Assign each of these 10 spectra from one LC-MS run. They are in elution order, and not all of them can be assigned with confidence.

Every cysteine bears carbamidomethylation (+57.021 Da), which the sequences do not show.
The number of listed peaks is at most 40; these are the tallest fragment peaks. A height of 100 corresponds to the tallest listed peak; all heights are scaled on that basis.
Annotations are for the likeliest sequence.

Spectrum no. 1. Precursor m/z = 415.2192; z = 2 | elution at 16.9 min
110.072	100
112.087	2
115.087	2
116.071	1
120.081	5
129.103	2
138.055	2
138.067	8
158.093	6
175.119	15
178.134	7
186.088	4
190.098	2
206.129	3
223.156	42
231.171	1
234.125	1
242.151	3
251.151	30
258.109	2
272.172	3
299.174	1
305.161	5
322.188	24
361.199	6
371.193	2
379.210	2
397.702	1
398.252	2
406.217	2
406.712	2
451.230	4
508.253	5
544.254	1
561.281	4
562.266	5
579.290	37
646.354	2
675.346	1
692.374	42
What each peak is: imm H at 110.072, y6+ at 692.374, a2+ at 223.156, y5+ at 579.290, b2+ at 251.151, y1+ at 175.119, y1-NH3+ at 158.093, y5-NH3+ at 562.266, y5-H2O+ at 561.281, y2+ at 272.172, imm R-NH3 at 112.087, precursor-H2O++ at 406.217, y6-NH3+ at 675.346
Shortlist: {"HLGYSPR": "70%", "anything else": "30%"}

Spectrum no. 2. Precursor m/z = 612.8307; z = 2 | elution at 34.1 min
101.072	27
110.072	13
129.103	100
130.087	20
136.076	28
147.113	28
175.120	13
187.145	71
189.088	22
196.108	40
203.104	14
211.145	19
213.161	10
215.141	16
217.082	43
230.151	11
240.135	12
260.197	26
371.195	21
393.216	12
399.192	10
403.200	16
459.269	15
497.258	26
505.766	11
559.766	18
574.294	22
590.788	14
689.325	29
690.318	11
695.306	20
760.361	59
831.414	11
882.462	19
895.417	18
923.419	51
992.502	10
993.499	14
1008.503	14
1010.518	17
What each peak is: y1-H2O+ at 129.103, a2+ at 187.145, y1+ at 147.113, imm Q at 101.072, y2+ at 260.197, y9-NH3++ at 497.258, y1-NH3+ at 130.087, y8+ at 882.462, y9+ at 1010.518, b2+ at 215.141, y9-NH3+ at 993.499, imm H at 110.072, y9++ at 505.766, y9-H2O+ at 992.502
Shortlist: {"TIQGHEIGEIK": "65%", "anything else": "35%"}

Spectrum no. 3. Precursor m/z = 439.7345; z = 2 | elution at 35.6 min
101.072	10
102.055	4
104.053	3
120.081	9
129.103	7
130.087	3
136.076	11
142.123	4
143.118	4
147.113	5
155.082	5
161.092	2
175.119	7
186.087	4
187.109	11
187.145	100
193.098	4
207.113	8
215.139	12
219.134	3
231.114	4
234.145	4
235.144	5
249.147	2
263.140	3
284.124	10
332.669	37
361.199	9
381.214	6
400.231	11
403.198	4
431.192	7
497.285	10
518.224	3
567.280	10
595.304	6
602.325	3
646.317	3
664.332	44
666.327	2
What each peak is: a2+ at 187.145, y6+ at 664.332, y6++ at 332.669, b2+ at 215.139, y5+ at 567.280, int. PGE at 284.124, imm F at 120.081, y1-H2O+ at 129.103, int. PGEF at 431.192, y3+ at 381.214, int. PG at 155.082, y1+ at 147.113, y2+ at 234.145, imm E at 102.055, y1-NH3+ at 130.087, int. PGEFS at 518.224, y6-H2O+ at 646.317
Shortlist: {"TIPGEFSK": "85%", "anything else": "15%"}
Modified residues: none
Monoisotopic mass: 877.4545 Da
Bonds covered: 5 of 7

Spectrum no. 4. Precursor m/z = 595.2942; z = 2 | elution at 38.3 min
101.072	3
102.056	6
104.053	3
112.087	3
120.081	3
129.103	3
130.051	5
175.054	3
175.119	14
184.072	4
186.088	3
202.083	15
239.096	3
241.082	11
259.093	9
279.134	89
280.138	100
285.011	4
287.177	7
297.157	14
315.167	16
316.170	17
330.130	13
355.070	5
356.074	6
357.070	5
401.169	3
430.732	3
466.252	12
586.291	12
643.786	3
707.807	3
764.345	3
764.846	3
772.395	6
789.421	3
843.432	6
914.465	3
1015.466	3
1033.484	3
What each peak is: y1+ at 175.119, b3+ at 330.130, precursor-H2O++ at 586.291, y8++ at 466.252, b2-H2O+ at 241.082, b2+ at 259.093, y6-NH3+ at 772.395, a1+ at 102.056, y7-NH3+ at 843.432, b1+ at 130.051, b9+ at 1015.466, y8-NH3+ at 914.465, b4+ at 401.169, imm R-NH3 at 112.087, y6+ at 789.421, y7++ at 430.732
Shortlist: {"[+42.0106]-SEAASELRER": "90%"}
Modified residues: acetylation on the N-terminus
Monoisotopic mass: 1188.5735 Da
Bonds covered: 5 of 9

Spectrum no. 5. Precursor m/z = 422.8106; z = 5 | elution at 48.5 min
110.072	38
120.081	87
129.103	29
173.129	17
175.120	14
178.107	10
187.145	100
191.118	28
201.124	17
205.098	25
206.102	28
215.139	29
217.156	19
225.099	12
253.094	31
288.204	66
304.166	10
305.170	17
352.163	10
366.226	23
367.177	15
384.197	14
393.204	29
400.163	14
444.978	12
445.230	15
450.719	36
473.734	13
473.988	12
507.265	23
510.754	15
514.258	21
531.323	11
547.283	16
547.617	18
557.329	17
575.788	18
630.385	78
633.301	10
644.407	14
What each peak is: imm F at 120.081, imm H at 110.072, y9++ at 450.719, y8++ at 393.204, a2+ at 191.118, y10++ at 507.265, y14+++ at 514.258, y11++ at 575.788, y15+++ isotope at 547.617, y15+++ at 547.283, y1+ at 175.120, int. FDH at 400.163, y11+++ at 384.197, y2+ at 304.166, int. DHV at 352.163, y12++ at 633.301
Shortlist: {"AFDHVFKDHLDGGRPGGER": "95%"}
Modified residues: none
Monoisotopic mass: 2109.0140 Da
Bonds covered: 9 of 18

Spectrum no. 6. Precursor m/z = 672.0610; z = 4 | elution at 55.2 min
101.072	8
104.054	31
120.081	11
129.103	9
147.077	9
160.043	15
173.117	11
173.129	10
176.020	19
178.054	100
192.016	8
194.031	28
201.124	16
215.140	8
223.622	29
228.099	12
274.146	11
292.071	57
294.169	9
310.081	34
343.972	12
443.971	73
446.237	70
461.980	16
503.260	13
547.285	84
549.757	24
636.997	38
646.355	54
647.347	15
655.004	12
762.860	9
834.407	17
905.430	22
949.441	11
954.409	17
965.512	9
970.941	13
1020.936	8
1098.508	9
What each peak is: no assignments
Shortlist: none found

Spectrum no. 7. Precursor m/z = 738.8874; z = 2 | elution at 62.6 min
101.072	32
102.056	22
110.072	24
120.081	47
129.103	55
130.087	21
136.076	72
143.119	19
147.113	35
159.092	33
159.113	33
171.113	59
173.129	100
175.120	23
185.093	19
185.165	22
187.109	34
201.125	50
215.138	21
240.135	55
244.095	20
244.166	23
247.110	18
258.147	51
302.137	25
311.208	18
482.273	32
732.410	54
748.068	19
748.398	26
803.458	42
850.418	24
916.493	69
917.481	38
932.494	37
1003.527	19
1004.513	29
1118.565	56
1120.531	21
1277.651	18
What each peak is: a2+ at 173.129, y10+ at 1118.565, b3-H2O+ at 240.135, y1-H2O+ at 129.103, b3+ at 258.147, b2+ at 201.125, y8+ at 803.458, y9+ at 932.494, y1+ at 147.113, imm W at 159.092, imm Q at 101.072, imm E at 102.056, y1-NH3+ at 130.087
Shortlist: {"SIGTWESSGQVVVK": "90%"}
Modified residues: none
Monoisotopic mass: 1475.7620 Da
Bonds covered: 6 of 13

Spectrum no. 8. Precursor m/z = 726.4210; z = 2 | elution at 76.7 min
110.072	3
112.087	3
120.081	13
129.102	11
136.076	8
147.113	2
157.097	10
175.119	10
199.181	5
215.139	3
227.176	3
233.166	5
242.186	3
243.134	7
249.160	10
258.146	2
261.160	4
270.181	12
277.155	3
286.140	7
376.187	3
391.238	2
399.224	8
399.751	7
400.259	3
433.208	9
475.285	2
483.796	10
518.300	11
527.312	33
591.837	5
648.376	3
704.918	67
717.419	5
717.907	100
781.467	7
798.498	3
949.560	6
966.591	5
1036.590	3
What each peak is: no assignments
Shortlist: no confident match

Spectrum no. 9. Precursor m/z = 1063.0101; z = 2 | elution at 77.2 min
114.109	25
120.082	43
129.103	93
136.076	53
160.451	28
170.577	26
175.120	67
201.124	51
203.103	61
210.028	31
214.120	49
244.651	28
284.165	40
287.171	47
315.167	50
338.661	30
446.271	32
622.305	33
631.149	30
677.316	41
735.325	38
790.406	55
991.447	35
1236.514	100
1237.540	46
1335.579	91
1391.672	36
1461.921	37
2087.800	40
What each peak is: y10+ at 1236.514, y11+ at 1335.579, y1+ at 175.120, b8+ at 790.406, imm Y at 136.076, b4+ at 315.167, a4+ at 287.171, b7+ at 677.316, y6+ at 735.325, y8+ at 991.447
Shortlist: {"SGGIYAQLVNMQQNTDTER": "90%"}
Modified residues: none
Monoisotopic mass: 2123.9906 Da
Bonds covered: 7 of 18

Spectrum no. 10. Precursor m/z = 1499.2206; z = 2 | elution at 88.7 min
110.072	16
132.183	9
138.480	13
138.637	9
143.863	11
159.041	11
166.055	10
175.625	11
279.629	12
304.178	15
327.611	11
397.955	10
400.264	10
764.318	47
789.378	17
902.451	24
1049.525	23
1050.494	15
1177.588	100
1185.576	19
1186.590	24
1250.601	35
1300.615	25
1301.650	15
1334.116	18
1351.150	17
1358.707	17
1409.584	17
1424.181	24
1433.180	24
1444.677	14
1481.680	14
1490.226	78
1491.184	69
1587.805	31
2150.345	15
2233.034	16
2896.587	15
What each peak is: no assignments
Shortlist: none found

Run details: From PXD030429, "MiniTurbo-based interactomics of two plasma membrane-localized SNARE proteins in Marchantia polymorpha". The analysed material came from Marchantia polymorpha. The study sets up miniTurbo-based proximity biotin labelling in the liverwort Marchantia polymorpha, using the plasma membrane SNARE proteins MpSYP12A and MpSYP13B as baits. Streptavidin pulldowns are compared with a Myc co-immunoprecipitation approach to identify candidate interactors of each SNARE. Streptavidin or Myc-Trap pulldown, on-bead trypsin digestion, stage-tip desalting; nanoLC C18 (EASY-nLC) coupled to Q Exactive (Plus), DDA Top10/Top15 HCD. The sample was digested using trypsin. Measured on Q Exactive (HCD).